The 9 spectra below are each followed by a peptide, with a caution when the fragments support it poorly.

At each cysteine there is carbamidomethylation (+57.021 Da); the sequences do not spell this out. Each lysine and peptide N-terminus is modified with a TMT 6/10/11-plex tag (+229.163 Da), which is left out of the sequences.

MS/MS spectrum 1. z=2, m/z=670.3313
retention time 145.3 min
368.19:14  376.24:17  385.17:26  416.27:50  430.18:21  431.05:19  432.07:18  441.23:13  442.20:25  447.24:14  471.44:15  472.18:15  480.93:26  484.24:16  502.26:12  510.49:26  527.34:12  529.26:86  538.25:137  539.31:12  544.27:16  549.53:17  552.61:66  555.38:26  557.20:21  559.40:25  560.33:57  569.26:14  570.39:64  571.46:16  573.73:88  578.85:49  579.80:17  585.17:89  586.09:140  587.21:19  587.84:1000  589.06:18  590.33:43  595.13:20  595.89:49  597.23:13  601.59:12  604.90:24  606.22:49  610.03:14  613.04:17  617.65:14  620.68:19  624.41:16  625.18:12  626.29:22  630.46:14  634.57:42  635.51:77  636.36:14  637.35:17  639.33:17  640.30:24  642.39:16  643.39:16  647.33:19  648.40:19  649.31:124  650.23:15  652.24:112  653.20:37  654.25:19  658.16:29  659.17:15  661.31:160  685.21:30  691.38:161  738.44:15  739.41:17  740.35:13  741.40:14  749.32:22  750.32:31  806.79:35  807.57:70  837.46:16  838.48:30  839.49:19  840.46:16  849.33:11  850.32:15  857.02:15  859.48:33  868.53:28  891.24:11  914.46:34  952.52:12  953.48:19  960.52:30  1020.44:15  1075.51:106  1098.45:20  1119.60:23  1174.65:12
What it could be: {"GSSETPATDVF": "strong"}
Molecular formula: C55[13C]4H91N12[15N]O22
Theoretical neutral mass: 1338.6506 Da
Precursor mass error: -1.9 ppm
Share of listed intensity explained: 16%
Bond coverage: 5 of 10
Peptide ends: one end was not made by the enzyme
Stretches of unproven order: G1-E4, P6-A7, V10-F11
Ion assignments:
590.33 b4
649.31 y6
650.23 y6 M+1
661.31 parent-H2O^2
691.38 b5
750.32 y7
859.48 b7
960.52 b8
1075.51 b9

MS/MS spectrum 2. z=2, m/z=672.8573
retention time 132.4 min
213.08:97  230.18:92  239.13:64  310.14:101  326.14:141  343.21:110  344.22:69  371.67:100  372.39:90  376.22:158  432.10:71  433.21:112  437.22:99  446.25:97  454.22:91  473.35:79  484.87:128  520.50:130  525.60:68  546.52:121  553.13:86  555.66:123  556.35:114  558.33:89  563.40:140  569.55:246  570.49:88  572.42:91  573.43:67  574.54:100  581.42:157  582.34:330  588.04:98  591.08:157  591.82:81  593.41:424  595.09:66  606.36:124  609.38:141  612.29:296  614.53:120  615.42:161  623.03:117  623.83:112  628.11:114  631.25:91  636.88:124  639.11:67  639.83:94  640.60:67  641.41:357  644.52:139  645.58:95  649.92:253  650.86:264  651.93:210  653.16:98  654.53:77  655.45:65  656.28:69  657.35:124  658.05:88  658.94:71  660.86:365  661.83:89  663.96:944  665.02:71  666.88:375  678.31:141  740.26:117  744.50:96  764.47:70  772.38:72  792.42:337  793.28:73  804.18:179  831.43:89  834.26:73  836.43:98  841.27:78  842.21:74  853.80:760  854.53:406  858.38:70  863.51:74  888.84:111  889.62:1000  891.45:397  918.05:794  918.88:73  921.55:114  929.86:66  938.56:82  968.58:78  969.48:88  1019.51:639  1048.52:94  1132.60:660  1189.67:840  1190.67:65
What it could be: {"GYLDNVQLGH": "very strong"}
Molecular formula: C57[13C]4H94N15[15N]O18
Theoretical neutral mass: 1343.7037 Da
Precursor mass error: -2.7 ppm
Share of listed intensity explained: 27%
Bond coverage: 7 of 9
Source protein: ATP-binding cassette sub-family D member 3 (Abcd3, P16970)
Peptide ends: one end was not made by the enzyme
Stretches of unproven order: G1-L3
Ion assignments:
213.08 y2
326.14 y3
432.10 b2-H2O
437.22 y4-NH3
454.22 y4
563.40 b3
663.96 parent-H2O^2
678.31 b4
792.42 b5
793.28 b5 M+1
863.51 a6
891.45 b6
1019.51 b7
1132.60 b8
1189.67 b9
1190.67 b9 M+1

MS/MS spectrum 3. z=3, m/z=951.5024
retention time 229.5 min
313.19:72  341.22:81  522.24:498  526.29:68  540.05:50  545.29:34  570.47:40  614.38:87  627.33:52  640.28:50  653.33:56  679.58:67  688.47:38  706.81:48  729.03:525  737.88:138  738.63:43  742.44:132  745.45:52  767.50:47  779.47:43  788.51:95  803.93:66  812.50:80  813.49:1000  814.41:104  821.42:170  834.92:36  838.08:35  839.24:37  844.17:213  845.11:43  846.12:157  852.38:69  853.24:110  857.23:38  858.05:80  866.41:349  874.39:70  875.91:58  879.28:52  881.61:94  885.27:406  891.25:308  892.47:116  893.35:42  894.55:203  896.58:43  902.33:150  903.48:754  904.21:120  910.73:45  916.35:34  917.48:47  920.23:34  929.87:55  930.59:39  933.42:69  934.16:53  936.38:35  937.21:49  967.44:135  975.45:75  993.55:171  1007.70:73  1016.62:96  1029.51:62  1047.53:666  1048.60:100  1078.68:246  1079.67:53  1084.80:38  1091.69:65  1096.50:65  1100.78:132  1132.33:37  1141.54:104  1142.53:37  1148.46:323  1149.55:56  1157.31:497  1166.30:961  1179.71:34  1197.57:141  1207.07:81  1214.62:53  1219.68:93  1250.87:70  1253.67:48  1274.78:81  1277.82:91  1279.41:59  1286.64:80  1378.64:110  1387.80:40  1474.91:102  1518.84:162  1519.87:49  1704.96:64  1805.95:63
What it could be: {"TALVQAPPAPVTVTETPEPAMPSGVY": "very strong"}
Molecular formula: C126[13C]4H207N28[15N]O40S
Theoretical neutral mass: 2851.4880 Da
Precursor mass error: -0.9 ppm
Share of listed intensity explained: 61%
Bond coverage: 14 of 25
Peptide ends: one end was not made by the enzyme
Stretches of unproven order: T1-V4, P7-A9, P10-V11, T12-V13, P17-E18, P19-A20, S23-G24, V25-Y26
Ion assignments:
522.24 y5
614.38 b4
653.33 y6
729.03 b13-H2O^2
737.88 b13^2
742.44 b5
779.47 b14-H2O^2
788.51 b14^2
813.49 b6
814.41 b6 M+1
821.42 y8
844.17 b15-H2O^2
853.24 b15^2
894.55 b16-H2O^2
903.48 b16^2
1016.62 b18^2
1029.51 y10-H2O
1047.53 y10
1048.60 y10 M+1
1078.68 b9
1079.67 b9 M+1
1091.69 b20-H2O^2
1100.78 b20^2
1148.46 y11
1149.55 y11 M+1
1157.31 b21-H2O^2
1166.30 b21^2
1214.62 b22^2
1274.78 b11
1277.82 b24-H2O^2
1286.64 b24^2
1378.64 y13
1474.91 b13
1704.96 b15
1805.95 b16

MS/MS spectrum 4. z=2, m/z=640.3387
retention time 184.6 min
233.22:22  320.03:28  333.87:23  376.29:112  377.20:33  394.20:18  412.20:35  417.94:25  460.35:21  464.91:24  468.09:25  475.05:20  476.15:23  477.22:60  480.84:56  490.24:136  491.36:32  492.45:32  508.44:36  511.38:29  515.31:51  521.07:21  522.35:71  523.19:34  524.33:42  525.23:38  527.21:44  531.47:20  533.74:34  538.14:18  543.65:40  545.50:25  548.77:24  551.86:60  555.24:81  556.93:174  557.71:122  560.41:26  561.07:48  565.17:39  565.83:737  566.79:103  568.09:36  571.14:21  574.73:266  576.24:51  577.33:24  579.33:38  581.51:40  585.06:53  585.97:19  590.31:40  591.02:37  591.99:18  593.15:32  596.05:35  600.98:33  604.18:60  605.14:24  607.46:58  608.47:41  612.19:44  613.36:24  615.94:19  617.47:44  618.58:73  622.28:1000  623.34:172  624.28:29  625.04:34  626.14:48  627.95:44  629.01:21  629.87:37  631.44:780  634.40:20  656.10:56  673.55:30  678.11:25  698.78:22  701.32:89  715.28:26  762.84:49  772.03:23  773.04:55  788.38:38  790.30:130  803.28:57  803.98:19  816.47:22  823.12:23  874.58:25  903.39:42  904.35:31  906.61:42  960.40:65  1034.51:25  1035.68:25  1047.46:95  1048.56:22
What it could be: {"FLPNSGDSTL": "very strong"}
Molecular formula: C54[13C]4H91N12[15N]O19
Theoretical neutral mass: 1278.6659 Da
Precursor mass error: -2.4 ppm
Share of listed intensity explained: 21%
Bond coverage: 6 of 9
Peptide ends: one end was not made by the enzyme
Stretches of unproven order: P3-N4, G6-D7, T9-L10
Ion assignments:
320.03 y3
490.24 b2
491.36 b2 M+1
631.44 parent-H2O^2
701.32 b4
788.38 b5
790.30 y8
903.39 y9
904.35 y9 M+1
960.40 b7
1047.46 b8
1048.56 b8 M+1

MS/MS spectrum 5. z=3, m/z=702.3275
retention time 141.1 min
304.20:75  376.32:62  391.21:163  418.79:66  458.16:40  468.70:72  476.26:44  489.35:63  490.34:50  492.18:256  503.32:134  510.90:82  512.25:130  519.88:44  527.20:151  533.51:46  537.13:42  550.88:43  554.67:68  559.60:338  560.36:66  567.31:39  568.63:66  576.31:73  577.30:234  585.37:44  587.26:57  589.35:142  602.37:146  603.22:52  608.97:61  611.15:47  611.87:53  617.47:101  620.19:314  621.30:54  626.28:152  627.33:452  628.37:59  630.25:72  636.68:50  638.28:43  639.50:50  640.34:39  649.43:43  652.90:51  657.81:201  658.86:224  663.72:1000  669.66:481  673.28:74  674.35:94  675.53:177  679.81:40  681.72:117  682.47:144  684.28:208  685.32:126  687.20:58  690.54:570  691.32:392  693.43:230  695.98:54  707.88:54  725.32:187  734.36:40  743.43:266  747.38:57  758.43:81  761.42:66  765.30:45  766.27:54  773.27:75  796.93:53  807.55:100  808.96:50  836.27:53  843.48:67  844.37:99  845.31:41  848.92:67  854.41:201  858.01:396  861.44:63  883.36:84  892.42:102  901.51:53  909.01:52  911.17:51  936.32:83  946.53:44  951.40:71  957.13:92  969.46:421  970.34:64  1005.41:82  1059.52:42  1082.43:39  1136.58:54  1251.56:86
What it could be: {"SQS[+79.9663]LPNSLDYAQTSER": "moderate", "S[+79.9663]QSLPNSLDYAQTSER": "very weak"}
The doubt is over which residue is modified.
Source protein: Regulator of microtubule dynamics protein 3 (Rmdn3, Q66H15)
Ion assignments (first sequence):
304.20 y2
391.21 y3
492.18 y4
512.25 b7^2
519.88 b8-H3PO4^2
577.30 b9-H3PO4^2
585.37 y10^2
602.37 y5-H2O
617.47 b9-H2O^2
620.19 y5
621.30 y5 M+1
626.28 b9^2
627.33 b4-H3PO4
628.37 b4-H3PO4 M+1
658.86 b10-H3PO4^2
669.66 parent-H3PO4^3
673.28 y6-H2O
674.35 y6-NH3
690.54 y12^2
725.32 b4
743.43 b11^2
747.38 y13^2
758.43 b12-H3PO4^2
807.55 b12^2
808.96 b13-H3PO4^2
854.41 y7
858.01 b13^2
892.42 b14-H2O^2
936.32 b6
957.13 b15-H2O^2
969.46 y8
970.34 y8 M+1
1005.41 b7-H2O
1082.43 y9
1136.58 b8
1251.56 b9

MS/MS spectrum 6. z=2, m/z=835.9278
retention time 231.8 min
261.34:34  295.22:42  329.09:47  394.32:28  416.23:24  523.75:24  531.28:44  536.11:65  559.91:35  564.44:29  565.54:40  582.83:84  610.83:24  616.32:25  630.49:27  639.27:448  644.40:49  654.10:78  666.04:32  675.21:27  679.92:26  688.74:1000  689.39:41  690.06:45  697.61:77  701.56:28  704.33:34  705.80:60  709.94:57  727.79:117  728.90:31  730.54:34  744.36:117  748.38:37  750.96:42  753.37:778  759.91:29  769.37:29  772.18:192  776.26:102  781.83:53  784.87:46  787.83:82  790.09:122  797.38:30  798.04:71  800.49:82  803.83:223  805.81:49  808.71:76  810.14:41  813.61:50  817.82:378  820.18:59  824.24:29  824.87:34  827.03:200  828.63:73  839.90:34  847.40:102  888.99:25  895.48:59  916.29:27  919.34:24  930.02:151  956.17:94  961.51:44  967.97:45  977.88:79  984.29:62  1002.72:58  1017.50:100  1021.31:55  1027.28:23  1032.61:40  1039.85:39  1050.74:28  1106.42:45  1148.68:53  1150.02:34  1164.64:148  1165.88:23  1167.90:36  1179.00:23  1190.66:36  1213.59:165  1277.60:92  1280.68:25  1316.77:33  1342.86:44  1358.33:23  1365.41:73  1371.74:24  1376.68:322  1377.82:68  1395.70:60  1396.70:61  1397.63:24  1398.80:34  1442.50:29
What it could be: {"VSDTGSAGLM[+15.9949]LVEF": "strong"}
Molecular formula: C70[13C]4H120N15[15N]O25S
Theoretical neutral mass: 1669.8436 Da
Precursor mass error: -1.5 ppm
Share of listed intensity explained: 17%
Bond coverage: 10 of 13
Source protein: Protein disulfide-isomerase A3 (Pdia3, P11598)
Peptide ends: one end was not made by the enzyme
Stretches of unproven order: T4-G5, G8-L9, E13-F14
Ion assignments:
295.22 y2
329.09 b1
416.23 b2
531.28 b3
689.39 b5
748.38 a6
776.26 b6
827.03 parent-H2O^2
847.40 b7
895.48 y8
1017.50 b9
1164.64 b10
1277.60 b11
1376.68 b12
1377.82 b12 M+1

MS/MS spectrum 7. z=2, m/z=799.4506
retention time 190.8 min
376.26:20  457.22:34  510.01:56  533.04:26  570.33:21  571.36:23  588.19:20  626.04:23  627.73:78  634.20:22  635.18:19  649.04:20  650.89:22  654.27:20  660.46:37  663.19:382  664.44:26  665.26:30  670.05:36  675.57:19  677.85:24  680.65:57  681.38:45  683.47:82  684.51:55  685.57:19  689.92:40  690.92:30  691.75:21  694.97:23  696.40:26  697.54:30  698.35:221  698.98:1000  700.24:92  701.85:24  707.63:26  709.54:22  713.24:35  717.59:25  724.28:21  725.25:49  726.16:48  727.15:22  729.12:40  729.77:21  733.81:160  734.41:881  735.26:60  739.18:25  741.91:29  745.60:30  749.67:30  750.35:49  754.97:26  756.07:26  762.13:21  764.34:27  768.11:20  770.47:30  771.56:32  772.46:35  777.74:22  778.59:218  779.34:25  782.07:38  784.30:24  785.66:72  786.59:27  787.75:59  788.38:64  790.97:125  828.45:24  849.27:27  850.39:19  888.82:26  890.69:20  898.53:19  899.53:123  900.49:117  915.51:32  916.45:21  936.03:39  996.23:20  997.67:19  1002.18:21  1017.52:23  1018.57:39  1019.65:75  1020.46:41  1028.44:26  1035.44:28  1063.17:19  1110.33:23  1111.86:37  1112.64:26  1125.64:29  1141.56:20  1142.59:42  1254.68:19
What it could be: {"QVLLSEPQEAAAL": "very strong"}
Molecular formula: C68[13C]4H121N16[15N]O23
Theoretical neutral mass: 1596.8926 Da
Precursor mass error: -3.7 ppm
Share of listed intensity explained: 23%
Bond coverage: 4 of 12
Source protein: Acylamino-acid-releasing enzyme (Apeh, P13676)
Peptide ends: one end was not made by the enzyme
Stretches of unproven order: Q1-L3, P7-L13
Ion assignments:
570.33 b3
681.38 y7-H2O
683.47 b4
698.98 y7
770.47 b5
828.45 y8
899.53 b6
915.51 y9
916.45 y9 M+1
1028.44 y10

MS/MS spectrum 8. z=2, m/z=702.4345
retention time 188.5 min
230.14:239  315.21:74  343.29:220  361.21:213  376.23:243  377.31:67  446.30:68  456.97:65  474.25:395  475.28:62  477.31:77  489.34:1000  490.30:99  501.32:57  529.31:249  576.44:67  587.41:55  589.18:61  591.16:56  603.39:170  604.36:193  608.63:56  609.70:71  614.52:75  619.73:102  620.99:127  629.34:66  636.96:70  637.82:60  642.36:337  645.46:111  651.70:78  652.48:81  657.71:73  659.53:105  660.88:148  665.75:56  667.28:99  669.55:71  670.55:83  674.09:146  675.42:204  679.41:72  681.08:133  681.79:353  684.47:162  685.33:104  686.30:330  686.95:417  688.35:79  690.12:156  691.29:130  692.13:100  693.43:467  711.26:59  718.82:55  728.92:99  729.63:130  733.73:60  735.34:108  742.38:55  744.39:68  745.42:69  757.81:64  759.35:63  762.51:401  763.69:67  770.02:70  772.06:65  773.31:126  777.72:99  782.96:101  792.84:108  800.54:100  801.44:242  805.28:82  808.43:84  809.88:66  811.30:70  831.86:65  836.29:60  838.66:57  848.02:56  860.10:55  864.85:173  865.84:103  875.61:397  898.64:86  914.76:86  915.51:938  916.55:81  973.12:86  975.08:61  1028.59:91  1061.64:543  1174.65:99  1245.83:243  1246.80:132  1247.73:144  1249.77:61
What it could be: {"LWLSADLK": "very strong"}
Molecular formula: C61[13C]8H112N12[15N]2O16
Theoretical neutral mass: 1402.8590 Da
Precursor mass error: -3.2 ppm
Share of listed intensity explained: 42%
Bond coverage: 7 of 7
Source protein: Ornithine transcarbamylase, mitochondrial (Otc, P00481)
Peptide ends: one end was not made by the enzyme
Stretches of unproven order: none
Ion assignments:
315.21 a1
343.29 b1
376.23 y1
377.31 y1 M+1
489.34 y2
490.30 y2 M+1
501.32 a2
529.31 b2
587.41 y3-NH3
604.36 y3
614.52 a3
642.36 b3
675.42 y4
693.43 parent-H2O^2
744.39 y5-H2O
745.42 y5-NH3
762.51 y5
763.69 y5 M+1
800.54 b5
875.61 y6
915.51 b6
916.55 b6 M+1
1028.59 b7
1061.64 y7

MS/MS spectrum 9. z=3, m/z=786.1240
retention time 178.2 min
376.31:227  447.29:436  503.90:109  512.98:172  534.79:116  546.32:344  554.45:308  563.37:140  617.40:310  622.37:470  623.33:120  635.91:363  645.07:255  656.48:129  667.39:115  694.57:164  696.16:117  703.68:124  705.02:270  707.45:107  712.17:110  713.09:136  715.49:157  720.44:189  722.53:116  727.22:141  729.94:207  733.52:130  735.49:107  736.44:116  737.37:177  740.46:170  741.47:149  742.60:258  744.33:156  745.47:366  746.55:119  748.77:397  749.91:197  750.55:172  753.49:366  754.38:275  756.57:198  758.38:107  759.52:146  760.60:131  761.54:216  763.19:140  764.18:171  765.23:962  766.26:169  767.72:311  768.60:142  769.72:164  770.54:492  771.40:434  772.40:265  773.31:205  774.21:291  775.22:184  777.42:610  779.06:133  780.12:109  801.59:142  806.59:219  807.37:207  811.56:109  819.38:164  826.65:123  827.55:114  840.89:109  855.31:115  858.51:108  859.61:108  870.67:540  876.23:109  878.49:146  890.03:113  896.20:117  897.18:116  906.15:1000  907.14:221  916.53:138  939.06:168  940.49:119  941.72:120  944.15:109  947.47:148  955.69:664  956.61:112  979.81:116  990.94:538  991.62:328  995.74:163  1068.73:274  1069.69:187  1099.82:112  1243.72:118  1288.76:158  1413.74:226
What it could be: {"TLGGDHTITYPILQAVAK": "very strong"}
Molecular formula: C102[13C]8H180N24[15N]2O30
Theoretical neutral mass: 2355.3568 Da
Precursor mass error: -2.8 ppm
Share of listed intensity explained: 32%
Bond coverage: 10 of 17
Source protein: Guanidino acid hydrolase, mitochondrial (Agmat, Q0D2L3)
Peptide ends: one end was not made by the enzyme
Stretches of unproven order: T1-H6, T7-I8, P11-I12
Ion assignments:
376.31 y1
447.29 y2
512.98 b8^2
546.32 y3
554.45 b9-H2O^2
563.37 b9^2
617.40 y4
635.91 b10-H2O^2
645.07 b10^2
667.39 y10^2
745.47 y5
746.55 y5 M+1
774.21 y12^2
806.59 b13^2
858.51 y6
870.67 b14^2
906.15 b15^2
955.69 b16^2
990.94 b17^2
1068.73 y8
1069.69 y8 M+1

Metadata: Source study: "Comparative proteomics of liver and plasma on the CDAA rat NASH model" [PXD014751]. The sample was taken from Rattus norvegicus. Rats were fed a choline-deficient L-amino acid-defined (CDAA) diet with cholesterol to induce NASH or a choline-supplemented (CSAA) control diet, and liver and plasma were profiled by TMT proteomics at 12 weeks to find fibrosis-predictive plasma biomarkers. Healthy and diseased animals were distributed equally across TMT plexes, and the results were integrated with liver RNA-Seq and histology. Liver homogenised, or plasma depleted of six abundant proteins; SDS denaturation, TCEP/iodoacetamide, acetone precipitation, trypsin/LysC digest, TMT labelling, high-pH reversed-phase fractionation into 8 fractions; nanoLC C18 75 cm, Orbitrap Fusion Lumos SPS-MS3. Sample details: strain: Han Wistar (RjHan:WI); time: 12 weeks on diet; diet: CDAA and CSAA animals mixed in one TMT plex. Proteolysis: trypsin. The instrument was Orbitrap Fusion Lumos, and the fragmentation method was CID. Fragments were measured at unit resolution, so match them within 0.5 m/z.